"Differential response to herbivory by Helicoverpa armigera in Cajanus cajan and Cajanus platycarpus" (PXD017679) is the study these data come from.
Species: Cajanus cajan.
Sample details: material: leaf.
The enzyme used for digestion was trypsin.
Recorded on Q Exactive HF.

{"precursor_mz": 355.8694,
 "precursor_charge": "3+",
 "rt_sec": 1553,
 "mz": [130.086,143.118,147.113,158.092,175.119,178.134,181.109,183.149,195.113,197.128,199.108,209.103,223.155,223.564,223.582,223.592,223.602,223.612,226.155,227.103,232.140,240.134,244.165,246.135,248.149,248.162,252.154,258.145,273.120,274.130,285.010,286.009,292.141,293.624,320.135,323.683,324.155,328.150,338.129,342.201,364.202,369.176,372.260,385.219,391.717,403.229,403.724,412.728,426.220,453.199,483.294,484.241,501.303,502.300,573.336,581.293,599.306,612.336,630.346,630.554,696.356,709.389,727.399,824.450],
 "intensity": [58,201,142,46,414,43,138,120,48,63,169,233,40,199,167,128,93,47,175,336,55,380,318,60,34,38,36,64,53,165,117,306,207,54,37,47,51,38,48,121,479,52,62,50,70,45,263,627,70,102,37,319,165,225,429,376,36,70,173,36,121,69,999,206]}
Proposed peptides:
  AGLPPEEKPK (prob. 0.99)
PTMs: none
Mass error: -0.2 ppm
Intensity explained: 46%
Cleavages seen: 7 of 9
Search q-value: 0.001
Species: Cajanus cajan
Precursor neutral mass: 1064.586 Da
Termini: one end was not made by the enzyme
Order not fixed by the main ion series: A1-L3
Peak assignments:
m/z 130.086: y1-NH3
m/z 147.113: y1
m/z 226.155: y2-H2O
m/z 244.165: y2
m/z 324.155: int. PPE
m/z 364.202: y6^2
m/z 372.260: y3
m/z 403.724: y7-H2O^2
m/z 412.728: y7^2
m/z 453.199: int. PPEE
m/z 483.294: y4-H2O
m/z 484.241: int. PEEK
m/z 501.303: y4
m/z 581.293: int. PPEEK
m/z 612.336: y5-H2O
m/z 630.346: y5
m/z 709.389: y6-H2O
m/z 727.399: y6
m/z 824.450: y7